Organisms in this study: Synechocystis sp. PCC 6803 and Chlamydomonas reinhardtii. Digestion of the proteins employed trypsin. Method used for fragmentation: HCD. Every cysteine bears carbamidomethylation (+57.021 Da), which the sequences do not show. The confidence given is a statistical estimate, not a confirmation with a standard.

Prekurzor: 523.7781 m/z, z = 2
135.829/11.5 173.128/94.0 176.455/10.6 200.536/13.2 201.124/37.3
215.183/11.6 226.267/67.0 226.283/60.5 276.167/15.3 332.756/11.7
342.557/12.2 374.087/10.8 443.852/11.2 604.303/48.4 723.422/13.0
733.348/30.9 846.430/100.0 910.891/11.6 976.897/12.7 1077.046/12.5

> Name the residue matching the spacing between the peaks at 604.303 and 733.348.
The residue mass of glutamate (E) is 129.043, which matches the gap of 129.045.

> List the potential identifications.
TVLEAQETR (99%)

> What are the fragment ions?
276.167 [y2]; 604.303 [y5]; 733.348 [y6]; 846.430 [y7]; 201.124 [b2]; 173.128 [a2]

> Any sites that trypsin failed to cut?
None.

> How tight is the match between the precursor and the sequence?
Compared with the calculated m/z (523.7775), the error amounts to +1.2 ppm.

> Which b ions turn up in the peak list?
b2.

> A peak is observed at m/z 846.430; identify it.
The m/z 846.430 peak is y7, meaning the last 7 residues (LEAQETR), charge 1+.